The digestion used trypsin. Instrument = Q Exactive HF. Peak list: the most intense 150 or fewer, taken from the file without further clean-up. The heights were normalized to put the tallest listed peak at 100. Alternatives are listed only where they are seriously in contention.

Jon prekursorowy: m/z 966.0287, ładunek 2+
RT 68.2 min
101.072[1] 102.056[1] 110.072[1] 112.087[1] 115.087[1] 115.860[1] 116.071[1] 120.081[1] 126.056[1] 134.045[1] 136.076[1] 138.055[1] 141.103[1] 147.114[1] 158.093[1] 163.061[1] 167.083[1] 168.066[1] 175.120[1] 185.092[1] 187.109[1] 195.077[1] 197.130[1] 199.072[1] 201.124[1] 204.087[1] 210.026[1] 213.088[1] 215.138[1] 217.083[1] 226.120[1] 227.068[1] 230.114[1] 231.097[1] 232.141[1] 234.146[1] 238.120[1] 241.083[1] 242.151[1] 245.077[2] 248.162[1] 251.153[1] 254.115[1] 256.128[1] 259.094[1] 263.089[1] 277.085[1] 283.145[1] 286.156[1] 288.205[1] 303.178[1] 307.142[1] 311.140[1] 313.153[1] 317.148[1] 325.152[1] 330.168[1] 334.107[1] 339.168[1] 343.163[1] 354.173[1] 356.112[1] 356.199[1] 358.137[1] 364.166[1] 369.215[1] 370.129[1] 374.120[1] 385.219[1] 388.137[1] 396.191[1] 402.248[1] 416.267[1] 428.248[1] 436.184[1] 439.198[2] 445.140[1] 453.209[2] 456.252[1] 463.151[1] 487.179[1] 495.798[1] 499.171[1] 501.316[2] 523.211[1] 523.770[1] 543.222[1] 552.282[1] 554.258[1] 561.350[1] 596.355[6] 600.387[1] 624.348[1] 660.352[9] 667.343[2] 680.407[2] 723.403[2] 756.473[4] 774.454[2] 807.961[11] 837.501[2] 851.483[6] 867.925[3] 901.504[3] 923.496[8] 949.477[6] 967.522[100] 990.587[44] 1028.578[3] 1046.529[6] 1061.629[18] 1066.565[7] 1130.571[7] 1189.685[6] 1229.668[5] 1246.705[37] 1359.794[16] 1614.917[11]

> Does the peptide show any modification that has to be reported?
No, none to report.

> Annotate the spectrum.
175.120 = y1; 303.178 = y3; 402.248 = y4; 501.316 = y5; 600.387 = y6; 756.473 = y8; 990.587 = y10; 495.798 = y10++; 1061.629 = y11; 1189.685 = y12; 1246.705 = y13; 1359.794 = y14; 680.407 = y14++; 1614.917 = y17; 807.961 = y17++; 851.483 = y18++; 230.114 = b2; 317.148 = b3; 158.093 = y1-NH3; 286.156 = y3-NH3; 385.219 = y4-NH3; 1229.668 = y13-NH3; 213.088 = b2-NH3; 396.191 = b4-H2O; 554.258 = b6-H2O; 667.343 = b7-H2O; 167.083 = internal-SP-H2O; 185.092 = internal-SP; 242.151 = internal-ALG; 313.153 = internal-QSP; 343.163 = internal-SPSA; 369.215 = internal-PSAL; 101.072 = imm. Q; 110.072 = imm. H; 112.087 = imm. R-NH3

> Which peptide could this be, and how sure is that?
- TQSPSALGQAPHGVVVVGAR, 99%